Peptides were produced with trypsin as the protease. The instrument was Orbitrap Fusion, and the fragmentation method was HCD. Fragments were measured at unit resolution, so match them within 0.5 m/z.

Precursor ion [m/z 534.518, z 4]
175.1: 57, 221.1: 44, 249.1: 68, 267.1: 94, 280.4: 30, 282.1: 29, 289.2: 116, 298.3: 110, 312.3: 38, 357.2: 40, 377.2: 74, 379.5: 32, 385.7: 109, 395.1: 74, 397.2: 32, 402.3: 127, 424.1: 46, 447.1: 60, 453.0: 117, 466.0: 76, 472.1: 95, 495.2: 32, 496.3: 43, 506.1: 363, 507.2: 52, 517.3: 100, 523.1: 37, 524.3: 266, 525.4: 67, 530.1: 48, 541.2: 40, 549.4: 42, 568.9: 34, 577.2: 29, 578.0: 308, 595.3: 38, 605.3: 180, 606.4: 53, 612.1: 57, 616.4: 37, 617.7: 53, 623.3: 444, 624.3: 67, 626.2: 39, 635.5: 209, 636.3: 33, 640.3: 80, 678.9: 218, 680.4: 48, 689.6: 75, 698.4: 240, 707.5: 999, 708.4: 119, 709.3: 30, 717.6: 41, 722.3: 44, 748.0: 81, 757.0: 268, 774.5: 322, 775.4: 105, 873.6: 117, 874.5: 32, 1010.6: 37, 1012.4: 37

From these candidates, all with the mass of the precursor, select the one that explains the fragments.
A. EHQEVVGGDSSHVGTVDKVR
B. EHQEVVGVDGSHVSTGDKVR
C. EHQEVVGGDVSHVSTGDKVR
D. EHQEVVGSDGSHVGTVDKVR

Answer: D
Tally of matched b and y ions: 22 for A, 16 for B, 16 for C and 26 for D.

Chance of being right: 0.99
Peak labels:
175.1 y1
267.1 b2
312.3 b5 2+
377.2 b3-H2O
385.7 y11 3+
395.1 b3
402.3 y3
453.0 y13 3+
472.1 y14 3+
496.3 a4
506.1 y9 2+
517.3 y4
524.3 b4
525.4 b4 iso1
549.4 y10 2+
578.0 y11 2+
595.3 a5
605.3 b5-H2O
616.4 y5
623.3 b5
624.3 b5 iso1
635.5 y12 2+
678.9 y13 2+
698.4 y14-H2O 2+
707.5 y14 2+
717.6 y6
722.3 b6
748.0 y15-H2O 2+
757.0 y15 2+
774.5 y7
775.4 y7 iso1
873.6 y8
874.5 y8 iso1
1010.6 y9